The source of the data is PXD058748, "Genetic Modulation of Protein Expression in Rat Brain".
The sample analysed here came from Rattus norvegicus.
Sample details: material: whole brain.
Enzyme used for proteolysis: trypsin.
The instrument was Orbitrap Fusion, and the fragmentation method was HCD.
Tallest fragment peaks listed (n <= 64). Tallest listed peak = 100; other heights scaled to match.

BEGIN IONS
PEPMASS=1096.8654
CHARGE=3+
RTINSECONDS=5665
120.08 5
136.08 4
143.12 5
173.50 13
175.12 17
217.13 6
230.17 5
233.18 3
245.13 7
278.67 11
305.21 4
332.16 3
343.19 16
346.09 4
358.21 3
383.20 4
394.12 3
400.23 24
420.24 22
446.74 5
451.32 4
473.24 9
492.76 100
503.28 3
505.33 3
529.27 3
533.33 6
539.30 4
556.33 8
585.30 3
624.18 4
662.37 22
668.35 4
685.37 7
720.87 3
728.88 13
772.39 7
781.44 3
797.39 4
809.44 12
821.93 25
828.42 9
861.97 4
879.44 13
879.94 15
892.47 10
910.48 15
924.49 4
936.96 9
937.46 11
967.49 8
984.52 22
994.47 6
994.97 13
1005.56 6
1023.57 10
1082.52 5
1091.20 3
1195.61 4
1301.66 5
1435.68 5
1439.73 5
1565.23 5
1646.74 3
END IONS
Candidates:
#1 [+304.2071]-DLEFTIYDDDDVSPFLDGLEERPQR - 0.99
Modified residues: a TMTpro tag on the N-terminus | Precursor error: -1.6 ppm | Share of listed intensity explained: 87% | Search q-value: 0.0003 | Species: Rattus norvegicus
Ion assignments:
175.12  y1
400.23  y3
556.33  y4
278.67  y4(2+)
685.37  y5
343.19  y5(2+)
984.52  y8
492.76  y8(2+)
728.88  y12(2+)
772.39  y13(2+)
821.93  y14(2+)
879.44  y15(2+)
936.96  y16(2+)
994.47  y17(2+)
420.24  b1
533.33  b2
662.37  b3
809.44  b4
910.48  b5
1023.57  b6
1301.66  b8
1646.74  b11
383.20  y3-NH3
539.30  y4-NH3
668.35  y5-NH3
797.39  y6-NH3
967.49  y8-NH3
1082.52  y9-NH3
1195.61  y10-NH3
1439.73  y12-NH3
892.47  b5-H2O
1005.56  b6-H2O
505.33  a2
781.44  a4
1091.20  precursor-NH3(3+)
217.13  int PF-CO
245.13  int PF
332.16  int SPF
346.09  int DDD
358.21  int PFL
394.12  int YDD
473.24  int PFLD
120.08  imm F
136.08  imm Y
305.21  tag ion
879.94  y15(2+) isotope
937.46  y16(2+) isotope
994.97  y17(2+) isotope